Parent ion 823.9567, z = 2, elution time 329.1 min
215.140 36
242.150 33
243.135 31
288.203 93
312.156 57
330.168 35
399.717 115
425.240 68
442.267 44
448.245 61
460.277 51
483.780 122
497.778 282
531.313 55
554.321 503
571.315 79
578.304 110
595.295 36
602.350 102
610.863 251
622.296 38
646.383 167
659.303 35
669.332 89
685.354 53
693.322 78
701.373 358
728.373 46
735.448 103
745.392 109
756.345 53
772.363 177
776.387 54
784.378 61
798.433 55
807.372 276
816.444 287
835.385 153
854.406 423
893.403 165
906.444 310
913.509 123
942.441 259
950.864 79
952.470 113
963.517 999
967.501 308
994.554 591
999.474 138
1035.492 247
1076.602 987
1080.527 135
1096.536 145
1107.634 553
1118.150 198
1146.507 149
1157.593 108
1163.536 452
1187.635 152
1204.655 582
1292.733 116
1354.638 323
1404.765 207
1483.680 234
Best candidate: ELSLQIFDVAAELAK
Certainty: 99%
Other possibilities: -
Modified residues: none
Chemical formula: C75H123N17O24
Bond coverage: 9 of 14
Taxon: Toxoplasma gondii
Measured neutral mass: 1645.899 Da
Order taken from the database: E1-L2, D8-V9, E12-K15
Peak identities: 963.52 y9; 1076.60 y10; 1204.66 y11; 816.44 y8; 1404.77 y13; 1187.64 b11; 399.72 y8-H2O++; 602.35 y6; 571.32 b5; 425.24 b4-H2O; 312.16 b3-H2O; 531.31 y5; 798.43 y8-H2O; 460.28 y4; 442.27 y4-H2O; 215.14 a2; 330.17 b3; 242.15 internal VAA; 243.14 b2
Probably co-isolated: ILAHHEPPVILALVDSVEEEEIANHEDIR (4+, m/z 822.68): 288.20 y2; 669.33 y5; 701.37 b6; 967.50 y8; 994.55 b9; 1096.54 y9; 1107.63 b10

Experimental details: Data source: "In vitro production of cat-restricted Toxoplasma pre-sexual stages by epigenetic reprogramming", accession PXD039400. The study's record names Homo sapiens and Toxoplasma gondii RH. The sample: strain: RH AP2XII-1 mAID / AP2XI-2 mAID; material: infected human foreskin fibroblast cells; genotype: AP2XII-1 and AP2XI-2 conditional double knockdown (auxin-inducible degron); treatment: indole-3-acetic acid (AP2 depletion); time: 48 h; medium: DMEM with 10% fetal bovine serum. The digest was prepared with trypsin. Instrument = Q Exactive HF.